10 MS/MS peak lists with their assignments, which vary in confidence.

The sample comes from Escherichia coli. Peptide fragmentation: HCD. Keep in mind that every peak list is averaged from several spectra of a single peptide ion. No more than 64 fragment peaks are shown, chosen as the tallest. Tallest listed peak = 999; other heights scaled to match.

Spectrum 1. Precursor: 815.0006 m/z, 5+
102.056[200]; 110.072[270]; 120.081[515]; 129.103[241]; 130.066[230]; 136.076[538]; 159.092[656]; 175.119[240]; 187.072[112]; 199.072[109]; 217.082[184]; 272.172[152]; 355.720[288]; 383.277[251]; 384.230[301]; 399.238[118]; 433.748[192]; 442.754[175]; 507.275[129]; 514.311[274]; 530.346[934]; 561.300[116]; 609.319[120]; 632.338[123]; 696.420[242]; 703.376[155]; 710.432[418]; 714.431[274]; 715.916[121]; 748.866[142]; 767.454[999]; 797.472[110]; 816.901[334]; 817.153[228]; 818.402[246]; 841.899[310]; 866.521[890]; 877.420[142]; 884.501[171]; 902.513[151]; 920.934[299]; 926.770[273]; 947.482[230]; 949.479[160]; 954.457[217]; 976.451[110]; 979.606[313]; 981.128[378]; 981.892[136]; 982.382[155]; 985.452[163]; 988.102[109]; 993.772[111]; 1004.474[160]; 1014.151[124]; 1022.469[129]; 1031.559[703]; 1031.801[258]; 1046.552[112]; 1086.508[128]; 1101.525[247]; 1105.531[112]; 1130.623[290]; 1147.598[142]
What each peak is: 102.06 [Imm-E], 110.07 [Imm-H], 120.08 [Imm-F], 136.08 [Imm-Y], 175.12 [y1], 199.07 [int SE-H2O], 217.08 [int SE], 272.17 [y2], 355.72 [y6 2+], 383.28 [b3], 384.23 [y7 2+], 399.24 [b7-H2O 2+], 442.75 [b8-H2O 2+], 507.28 [b9-H2O 2+], 514.31 [y4], 530.35 [b4], 696.42 [b6-H2O], 710.43 [y6], 714.43 [b6], 715.92 [y13 2+], 767.45 [y7], 797.47 [b7-H2O], 866.52 [y8], 884.50 [b8-H2O], 902.51 [b8], 979.61 [y9], 981.13 [y25 3+], 993.77 [b25 3+], 1014.15 [y26 3+], 1031.56 [b9], 1130.62 [b10]
Putative peptide: RIIFPSTSEVYGMC[Carbamidomethyl]SDKYFDEDHSNLIVGPVNKPR (90%)
Mods: carbamidomethylation on C14
Calculated monoisotopic mass: 4069.9666 Da
Backbone bonds with an ion: 15 of 34

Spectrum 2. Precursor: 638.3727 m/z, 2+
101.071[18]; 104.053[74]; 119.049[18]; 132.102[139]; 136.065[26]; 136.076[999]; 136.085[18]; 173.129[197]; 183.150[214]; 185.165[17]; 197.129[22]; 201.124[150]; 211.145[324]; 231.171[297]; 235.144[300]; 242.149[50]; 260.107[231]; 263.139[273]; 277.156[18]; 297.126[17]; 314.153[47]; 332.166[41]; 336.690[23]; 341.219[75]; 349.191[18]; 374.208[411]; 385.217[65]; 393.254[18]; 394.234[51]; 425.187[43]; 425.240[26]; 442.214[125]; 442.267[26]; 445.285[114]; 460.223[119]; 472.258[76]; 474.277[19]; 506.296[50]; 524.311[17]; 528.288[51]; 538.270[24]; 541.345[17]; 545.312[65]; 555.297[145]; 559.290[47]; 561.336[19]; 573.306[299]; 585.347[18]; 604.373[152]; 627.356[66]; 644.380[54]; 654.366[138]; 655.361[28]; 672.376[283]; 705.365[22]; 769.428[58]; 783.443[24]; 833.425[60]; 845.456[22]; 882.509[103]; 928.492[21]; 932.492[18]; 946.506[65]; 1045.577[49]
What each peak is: 101.07 [Imm-Q], 104.05 [Imm-M], 132.10 [y1], 136.08 [Imm-Y], 173.13 [a2], 183.15 [int PI-CO], 197.13 [int VP], 201.12 [b2], 211.15 [int PI], 231.17 [y2], 235.14 [int YV-CO], 242.15 [int QL], 260.11 [int MQ], 263.14 [int YV], 277.16 [int IY], 314.15 [b3-H2O], 332.17 [b3], 341.22 [int QLV], 374.21 [int PIY], 394.23 [y3], 442.21 [b4-H2O], 460.22 [b4], 472.26 [int MQLV], 545.31 [a5], 555.30 [b5-H2O], 573.31 [b5], 604.37 [y5], 644.38 [a6], 654.37 [b6-H2O], 655.36 [b6-H2O isotope], 672.38 [b6], 769.43 [b7], 882.51 [b8], 1045.58 [b9]
Putative peptide: SLMQLVPIYVL (99%)
Mods: none
Calculated monoisotopic mass: 1274.7308 Da
Backbone bonds with an ion: 9 of 10

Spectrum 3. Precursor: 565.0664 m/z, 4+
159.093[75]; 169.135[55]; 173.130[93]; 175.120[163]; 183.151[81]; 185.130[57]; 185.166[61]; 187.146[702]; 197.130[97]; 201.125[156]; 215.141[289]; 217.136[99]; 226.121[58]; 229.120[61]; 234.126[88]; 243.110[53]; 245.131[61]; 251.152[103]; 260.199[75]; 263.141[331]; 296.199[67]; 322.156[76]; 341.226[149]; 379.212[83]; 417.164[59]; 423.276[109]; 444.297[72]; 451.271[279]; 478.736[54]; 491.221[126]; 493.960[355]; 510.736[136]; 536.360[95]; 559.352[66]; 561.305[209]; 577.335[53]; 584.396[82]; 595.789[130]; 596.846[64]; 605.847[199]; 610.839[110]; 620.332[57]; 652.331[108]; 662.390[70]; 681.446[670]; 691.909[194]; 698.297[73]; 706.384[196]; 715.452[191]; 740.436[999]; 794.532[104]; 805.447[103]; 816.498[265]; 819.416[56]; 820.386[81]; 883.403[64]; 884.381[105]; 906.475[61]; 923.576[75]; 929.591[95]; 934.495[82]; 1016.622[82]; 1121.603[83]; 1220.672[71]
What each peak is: 175.12 [y1], 341.23 [y6 2+], 417.16 [int GTEE], 577.34 [y10 2+], 584.40 [y5], 596.85 [y11-H2O 2+], 605.85 [y11 2+], 662.39 [y12 2+], 681.45 [y6], 706.38 [b6], 794.53 [y7], 805.45 [b7], 923.58 [y8], 934.50 [b8]
Putative peptide: SEKTFLVEIGTEELPPKALR (99%)
Mods: none
Calculated monoisotopic mass: 2256.2365 Da
Backbone bonds with an ion: 10 of 19

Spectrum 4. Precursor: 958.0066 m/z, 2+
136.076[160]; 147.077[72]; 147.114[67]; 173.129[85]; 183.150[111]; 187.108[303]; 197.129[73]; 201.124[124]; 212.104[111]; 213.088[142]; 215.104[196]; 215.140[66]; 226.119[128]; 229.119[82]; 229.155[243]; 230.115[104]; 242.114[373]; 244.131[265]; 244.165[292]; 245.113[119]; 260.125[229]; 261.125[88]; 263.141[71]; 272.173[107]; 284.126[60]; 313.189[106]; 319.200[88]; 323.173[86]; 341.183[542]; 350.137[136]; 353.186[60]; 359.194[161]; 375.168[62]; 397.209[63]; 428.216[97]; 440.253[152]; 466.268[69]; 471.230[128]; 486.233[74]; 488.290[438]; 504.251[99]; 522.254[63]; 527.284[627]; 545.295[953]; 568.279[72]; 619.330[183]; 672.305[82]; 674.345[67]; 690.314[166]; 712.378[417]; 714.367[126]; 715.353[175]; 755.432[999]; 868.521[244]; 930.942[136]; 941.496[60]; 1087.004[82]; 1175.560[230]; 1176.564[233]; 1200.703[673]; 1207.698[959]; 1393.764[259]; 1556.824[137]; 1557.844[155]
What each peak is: 136.08 [Imm-Y], 147.11 [y1], 201.12 [y2-NH3], 242.11 [b3-H2O], 260.13 [b3], 261.13 [b3 isotope], 263.14 [int VY], 284.13 [int GEP], 319.20 [y3], 341.18 [b4-H2O], 350.14 [int YGE], 359.19 [b4], 504.25 [b5-H2O], 522.25 [b5], 527.28 [y5-H2O], 545.30 [y5], 690.31 [b7-H2O], 755.43 [y7], 868.52 [y8], 1207.70 [y11], 1393.76 [y13], 1556.82 [y14], 1557.84 [y14 isotope]
Putative peptide: SATVYGEPEIIPIPETAK (99%)
Mods: none
Calculated monoisotopic mass: 1913.9986 Da
Backbone bonds with an ion: 9 of 17

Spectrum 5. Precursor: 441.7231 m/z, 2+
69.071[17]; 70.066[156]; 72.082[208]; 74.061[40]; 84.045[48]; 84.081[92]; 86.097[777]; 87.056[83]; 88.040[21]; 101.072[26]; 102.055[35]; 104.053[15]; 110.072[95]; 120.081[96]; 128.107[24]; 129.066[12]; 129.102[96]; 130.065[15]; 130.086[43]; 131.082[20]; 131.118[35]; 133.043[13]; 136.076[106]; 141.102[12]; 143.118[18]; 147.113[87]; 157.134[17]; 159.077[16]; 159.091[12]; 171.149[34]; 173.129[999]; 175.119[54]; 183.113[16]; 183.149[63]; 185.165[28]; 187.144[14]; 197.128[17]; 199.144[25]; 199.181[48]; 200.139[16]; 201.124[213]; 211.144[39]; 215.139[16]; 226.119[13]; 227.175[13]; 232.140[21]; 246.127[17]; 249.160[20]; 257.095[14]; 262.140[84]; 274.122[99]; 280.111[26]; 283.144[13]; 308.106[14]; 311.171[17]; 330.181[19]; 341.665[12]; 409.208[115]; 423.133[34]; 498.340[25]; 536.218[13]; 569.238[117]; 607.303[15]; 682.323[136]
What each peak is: 84.08 [Imm-K-NH3], 86.10 [Imm-L/I], 88.04 [Imm-D], 120.08 [Imm-F], 129.10 [y1-H2O], 130.09 [y1-NH3], 133.04 [Imm-C(cam)], 147.11 [y1], 173.13 [a2], 183.11 [b2-H2O], 199.18 [int LL-CO], 201.12 [b2], 227.18 [int LL], 246.13 [int LC[Carbamidomethyl]-CO], 262.14 [y2], 274.12 [int LC[Carbamidomethyl]], 280.11 [int C[Carbamidomethyl]F-CO], 308.11 [int C[Carbamidomethyl]F], 341.67 [y5 2+], 409.21 [y3], 423.13 [int C[Carbamidomethyl]FD], 536.22 [int LC[Carbamidomethyl]FD], 569.24 [y4], 682.32 [y5]
Putative peptide: SLLC[Carbamidomethyl]FDK (99%)
Mods: carbamidomethylation on C4
Calculated monoisotopic mass: 881.4317 Da
Backbone bonds with an ion: 5 of 6

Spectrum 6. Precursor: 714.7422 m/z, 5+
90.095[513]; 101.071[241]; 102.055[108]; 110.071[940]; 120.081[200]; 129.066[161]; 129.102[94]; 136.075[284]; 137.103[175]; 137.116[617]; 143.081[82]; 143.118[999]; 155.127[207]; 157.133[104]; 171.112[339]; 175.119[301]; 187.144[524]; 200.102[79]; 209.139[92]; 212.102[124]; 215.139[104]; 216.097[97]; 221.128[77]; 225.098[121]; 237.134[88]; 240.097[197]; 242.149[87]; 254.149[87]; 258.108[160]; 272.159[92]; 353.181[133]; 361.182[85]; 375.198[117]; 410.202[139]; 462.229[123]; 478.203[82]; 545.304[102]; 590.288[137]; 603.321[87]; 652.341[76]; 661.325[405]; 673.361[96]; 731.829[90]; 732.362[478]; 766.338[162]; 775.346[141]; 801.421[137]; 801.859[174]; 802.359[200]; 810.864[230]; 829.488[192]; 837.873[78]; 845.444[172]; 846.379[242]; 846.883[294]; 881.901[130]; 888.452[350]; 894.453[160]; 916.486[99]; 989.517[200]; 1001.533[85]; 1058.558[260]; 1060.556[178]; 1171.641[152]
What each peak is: 101.07 [Imm-Q], 102.06 [Imm-E], 110.07 [Imm-H], 175.12 [y1], 361.18 [y3], 462.23 [y4], 590.29 [y5], 661.33 [y6], 732.36 [y7], 845.44 [y8], 916.49 [y9], 1058.56 [y11]
Putative peptide: RMEAERLAQMQQLSHQDDDSAAAAALAAQTGER (90%)
Mods: none
Calculated monoisotopic mass: 3568.6747 Da
Backbone bonds with an ion: 9 of 32

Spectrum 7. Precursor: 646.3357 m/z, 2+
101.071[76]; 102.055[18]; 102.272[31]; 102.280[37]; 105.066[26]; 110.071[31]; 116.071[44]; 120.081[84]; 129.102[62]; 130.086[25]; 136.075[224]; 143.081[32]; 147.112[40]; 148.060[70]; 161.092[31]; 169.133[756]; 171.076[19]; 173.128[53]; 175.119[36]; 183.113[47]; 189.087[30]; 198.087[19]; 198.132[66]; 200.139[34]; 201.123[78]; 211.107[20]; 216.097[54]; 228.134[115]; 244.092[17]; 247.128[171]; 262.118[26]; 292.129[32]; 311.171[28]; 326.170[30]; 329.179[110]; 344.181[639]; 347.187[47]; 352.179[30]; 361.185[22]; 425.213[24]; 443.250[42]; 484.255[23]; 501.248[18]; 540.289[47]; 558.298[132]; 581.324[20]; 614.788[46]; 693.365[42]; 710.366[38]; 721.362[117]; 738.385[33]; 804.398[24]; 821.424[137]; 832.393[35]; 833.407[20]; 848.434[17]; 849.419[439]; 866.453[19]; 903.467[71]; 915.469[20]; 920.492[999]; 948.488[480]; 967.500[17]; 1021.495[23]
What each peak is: 101.07 [Imm-Q], 102.06 [Imm-E], 136.08 [Imm-Y], 148.06 [y1], 161.09 [int ST-CO], 171.08 [int ST-H2O], 189.09 [int ST], 200.14 [int QV-CO], 228.13 [int QV], 247.13 [y2], 292.13 [int YQ], 326.17 [y3-H2O], 344.18 [y3], 352.18 [b7-H2O 2+], 361.19 [b7 2+], 425.21 [b8 2+], 443.25 [y4], 540.29 [b6-H2O], 558.30 [b6], 693.37 [a7], 721.36 [b7], 821.42 [a8], 832.39 [b8-NH3], 833.41 [b8-NH3 isotope], 849.42 [b8], 920.49 [a9], 948.49 [b9]
Putative peptide: RVGGSTYQVPVE (99%)
Mods: none
Calculated monoisotopic mass: 1290.6568 Da
Backbone bonds with an ion: 6 of 11

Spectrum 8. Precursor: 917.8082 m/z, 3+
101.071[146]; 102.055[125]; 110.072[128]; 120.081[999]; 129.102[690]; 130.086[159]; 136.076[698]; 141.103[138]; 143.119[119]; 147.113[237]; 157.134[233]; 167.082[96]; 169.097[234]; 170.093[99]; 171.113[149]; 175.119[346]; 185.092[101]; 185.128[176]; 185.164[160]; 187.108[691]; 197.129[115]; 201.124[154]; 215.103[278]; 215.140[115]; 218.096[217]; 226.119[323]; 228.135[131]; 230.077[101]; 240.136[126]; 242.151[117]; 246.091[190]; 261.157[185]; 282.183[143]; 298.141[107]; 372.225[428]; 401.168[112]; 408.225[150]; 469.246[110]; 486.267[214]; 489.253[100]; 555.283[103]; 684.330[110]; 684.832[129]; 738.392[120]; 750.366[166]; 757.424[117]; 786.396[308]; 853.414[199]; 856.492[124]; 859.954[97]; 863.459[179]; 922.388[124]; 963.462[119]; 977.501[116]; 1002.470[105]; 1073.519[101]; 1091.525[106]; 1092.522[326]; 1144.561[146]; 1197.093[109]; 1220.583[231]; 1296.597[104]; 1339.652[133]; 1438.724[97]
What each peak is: 101.07 [Imm-Q], 120.08 [Imm-F], 129.10 [y1-H2O], 130.09 [y1-NH3], 147.11 [y1], 372.23 [y3], 469.25 [y4-NH3], 486.27 [y4], 489.25 [b4], 684.83 [b11 2+], 750.37 [b6], 757.42 [y7], 856.49 [y8], 863.46 [b7]
Putative peptide: RFGQNFLN[Deamidated]DQFVIDSIVSAINPQK (40%); else RFGQNFLNDQ[Deamidated]FVIDSIVSAINPQK (30%); else RFGQNFLNDQFVIDSIVSAIN[Deamidated]PQK (20%)
Positional isomers that this scan does not fully resolve.

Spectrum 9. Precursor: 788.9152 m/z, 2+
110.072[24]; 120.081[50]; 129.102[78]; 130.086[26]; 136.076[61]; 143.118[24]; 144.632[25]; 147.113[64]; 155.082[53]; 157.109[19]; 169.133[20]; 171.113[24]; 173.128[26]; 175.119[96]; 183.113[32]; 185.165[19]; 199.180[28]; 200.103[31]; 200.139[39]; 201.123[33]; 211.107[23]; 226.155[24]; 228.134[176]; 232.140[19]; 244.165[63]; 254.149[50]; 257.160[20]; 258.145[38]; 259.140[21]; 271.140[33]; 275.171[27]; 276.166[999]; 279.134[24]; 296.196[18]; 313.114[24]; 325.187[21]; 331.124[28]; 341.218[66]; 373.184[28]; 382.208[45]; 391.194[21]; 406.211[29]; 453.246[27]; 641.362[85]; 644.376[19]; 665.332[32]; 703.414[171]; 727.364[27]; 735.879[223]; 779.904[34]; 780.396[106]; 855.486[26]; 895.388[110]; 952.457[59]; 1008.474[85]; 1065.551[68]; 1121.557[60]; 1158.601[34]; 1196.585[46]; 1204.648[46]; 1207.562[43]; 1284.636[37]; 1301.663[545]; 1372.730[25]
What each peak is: 120.08 [Imm-F], 143.12 [int GI-CO], 157.11 [y1-H2O], 171.11 [int GI], 175.12 [y1], 259.14 [y2-NH3], 276.17 [y2], 373.18 [y3-H2O], 391.19 [y3], 779.90 [prec-H2O 2+], 780.40 [prec-NH3 2+], 855.49 [b8], 1284.64 [b12-NH3], 1301.66 [b12]
Putative peptide: RGIPVFNAPFSN[Deamidated]TR (90%)
Mods: deamidation on N12
Calculated monoisotopic mass: 1575.8158 Da
Backbone bonds with an ion: 4 of 13

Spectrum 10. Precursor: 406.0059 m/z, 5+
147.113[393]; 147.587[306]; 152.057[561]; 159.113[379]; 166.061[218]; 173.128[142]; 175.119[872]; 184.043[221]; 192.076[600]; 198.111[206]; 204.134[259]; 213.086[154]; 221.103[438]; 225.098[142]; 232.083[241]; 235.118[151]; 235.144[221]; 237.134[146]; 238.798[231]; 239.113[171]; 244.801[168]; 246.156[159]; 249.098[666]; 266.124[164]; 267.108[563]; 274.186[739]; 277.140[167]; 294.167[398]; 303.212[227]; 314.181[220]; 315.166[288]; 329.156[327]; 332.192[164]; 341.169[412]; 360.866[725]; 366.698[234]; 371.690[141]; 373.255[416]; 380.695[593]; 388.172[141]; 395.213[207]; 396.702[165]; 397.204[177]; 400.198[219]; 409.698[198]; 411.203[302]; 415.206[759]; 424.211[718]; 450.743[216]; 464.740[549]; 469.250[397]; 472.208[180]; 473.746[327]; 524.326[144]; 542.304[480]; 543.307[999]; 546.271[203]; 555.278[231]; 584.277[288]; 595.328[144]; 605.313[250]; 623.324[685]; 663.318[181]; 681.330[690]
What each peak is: 147.11 [y1], 147.59 [b2 2+], 198.11 [b3 2+], 204.13 [y2], 213.09 [int PD], 221.10 [int HT-H2O], 225.10 [int HS], 235.12 [int HP], 237.13 [int VH], 239.11 [int HT], 249.10 [int EH-H2O], 266.12 [int HQ], 267.11 [int EH], 277.14 [b2-NH3], 294.17 [b2], 314.18 [y3-H2O], 315.17 [y3-NH3], 332.19 [y3], 341.17 [y6 2+], 371.69 [b6-H2O 2+], 380.70 [b6 2+], 395.21 [b3], 400.20 [int YVH], 409.70 [y7 2+], 415.21 [b7-H2O 2+], 424.21 [b7 2+], 464.74 [b8-H2O 2+], 469.25 [y4], 473.75 [b8 2+], 546.27 [b9-H2O 2+], 555.28 [b9 2+], 584.28 [y5], 595.33 [a5], 605.31 [b5-H2O], 623.32 [b5], 663.32 [y6-H2O], 681.33 [y6]
Putative peptide: RHTVEHSVYVHPDHQGK (99%)
Mods: none
Calculated monoisotopic mass: 2024.9929 Da
Backbone bonds with an ion: 14 of 16